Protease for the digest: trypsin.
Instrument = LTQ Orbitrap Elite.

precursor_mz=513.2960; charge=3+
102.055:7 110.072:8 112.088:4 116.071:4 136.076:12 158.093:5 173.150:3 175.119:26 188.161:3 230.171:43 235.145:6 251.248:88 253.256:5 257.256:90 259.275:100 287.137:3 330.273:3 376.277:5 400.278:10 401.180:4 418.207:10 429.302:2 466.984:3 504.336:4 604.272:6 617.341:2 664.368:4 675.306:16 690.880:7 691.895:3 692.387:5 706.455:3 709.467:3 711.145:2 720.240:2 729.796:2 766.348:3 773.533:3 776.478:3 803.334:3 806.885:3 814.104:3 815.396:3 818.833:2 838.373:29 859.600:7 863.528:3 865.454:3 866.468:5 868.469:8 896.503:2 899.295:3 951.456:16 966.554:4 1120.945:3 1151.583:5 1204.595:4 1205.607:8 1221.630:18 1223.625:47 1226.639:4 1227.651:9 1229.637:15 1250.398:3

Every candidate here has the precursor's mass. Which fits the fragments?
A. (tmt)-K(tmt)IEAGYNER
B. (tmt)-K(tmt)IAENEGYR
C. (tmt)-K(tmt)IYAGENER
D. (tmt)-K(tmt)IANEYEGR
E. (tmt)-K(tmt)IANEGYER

C, peptide (tmt)-K(tmt)IYAGENER. The b and y ion matches total 4 for A, 3 for B, 6 for C, 3 for D and 3 for E.

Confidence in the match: 99%
Interpreted peaks: 102.06 -> imm. E | 112.09 -> imm. R-NH3 | 136.08 -> imm. Y | 158.09 -> y1-NH3 | 175.12 -> y1 | 230.17 -> tag ion | 287.14 -> y2-NH3 | 401.18 -> y3-NH3 | 418.21 -> y3 | 604.27 -> y5 | 675.31 -> y6 | 838.37 -> y7 | 951.46 -> y8